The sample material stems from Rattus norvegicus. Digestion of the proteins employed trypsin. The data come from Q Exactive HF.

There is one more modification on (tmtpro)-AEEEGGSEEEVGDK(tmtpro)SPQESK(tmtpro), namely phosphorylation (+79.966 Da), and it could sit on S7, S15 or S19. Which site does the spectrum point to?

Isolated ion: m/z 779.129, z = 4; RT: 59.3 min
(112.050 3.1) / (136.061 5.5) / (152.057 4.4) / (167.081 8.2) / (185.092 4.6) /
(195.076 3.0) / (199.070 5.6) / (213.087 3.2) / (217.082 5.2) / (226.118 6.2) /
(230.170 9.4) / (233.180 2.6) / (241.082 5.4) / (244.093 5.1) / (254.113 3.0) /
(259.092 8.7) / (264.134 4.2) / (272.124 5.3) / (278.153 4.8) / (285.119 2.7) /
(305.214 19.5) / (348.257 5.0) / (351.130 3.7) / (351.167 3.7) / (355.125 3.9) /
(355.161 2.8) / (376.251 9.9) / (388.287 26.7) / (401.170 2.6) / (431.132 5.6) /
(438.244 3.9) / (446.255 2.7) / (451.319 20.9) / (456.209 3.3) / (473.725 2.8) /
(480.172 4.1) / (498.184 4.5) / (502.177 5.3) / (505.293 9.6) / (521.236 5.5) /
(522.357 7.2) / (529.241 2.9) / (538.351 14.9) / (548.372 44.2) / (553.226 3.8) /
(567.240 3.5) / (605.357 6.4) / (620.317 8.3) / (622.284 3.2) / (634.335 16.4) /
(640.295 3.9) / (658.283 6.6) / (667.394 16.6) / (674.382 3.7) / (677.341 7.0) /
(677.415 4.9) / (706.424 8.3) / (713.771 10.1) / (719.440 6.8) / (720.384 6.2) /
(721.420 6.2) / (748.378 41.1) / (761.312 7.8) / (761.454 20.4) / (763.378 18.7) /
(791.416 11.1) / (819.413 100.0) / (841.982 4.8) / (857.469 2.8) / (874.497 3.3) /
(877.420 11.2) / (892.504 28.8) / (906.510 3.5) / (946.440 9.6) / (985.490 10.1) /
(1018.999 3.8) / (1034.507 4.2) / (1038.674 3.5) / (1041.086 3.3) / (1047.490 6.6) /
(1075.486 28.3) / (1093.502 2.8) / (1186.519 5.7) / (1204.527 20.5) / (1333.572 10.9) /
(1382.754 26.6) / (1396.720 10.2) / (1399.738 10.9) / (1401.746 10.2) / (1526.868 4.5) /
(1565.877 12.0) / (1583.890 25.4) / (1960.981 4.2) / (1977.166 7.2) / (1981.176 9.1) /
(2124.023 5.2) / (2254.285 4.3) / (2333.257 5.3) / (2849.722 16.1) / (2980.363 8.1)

On the basis of y7²⁺ at 706.424, y10²⁺ at 841.982 and y9 at 1583.890, the site that fits is S7, not S15. Ion(s) y3 at 667.394, y5 at 892.504 and y9 at 1583.890: match for S7, no match for S19. S7 is the modified position, so the peptide reads (tmtpro)-AEEEGGS(ph)EEEVGDK(tmtpro)SPQESK(tmtpro).

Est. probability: 99%
Fragment assignments: y5 = 892.504, b8-H3PO4 = 1075.486, y9 = 1583.890, y1 = 451.319, b9-H3PO4 = 1204.527, cleaved tag = 305.214, b4 = 763.378, y3 = 667.394, b3 = 634.335, y2 = 538.351, y9-H2O = 1565.877, b6 = 877.420, b10-H3PO4 = 1333.572, b1 = 376.251, b7-H3PO4 = 946.440, b2 = 505.293, y7²⁺ = 706.424, internal-GDK(tmtpro) = 605.357, internal-VGD = 272.124, b15-H3PO4 = 2124.023, internal-EGG = 244.093, a1 = 348.257, y10²⁺ = 841.982, y8 = 1526.868, y5-NH3²⁺ = 438.244, b14-H3PO4²⁺ = 1018.999, y11²⁺ = 906.510, y5-H2O = 874.497, internal-PQE = 355.161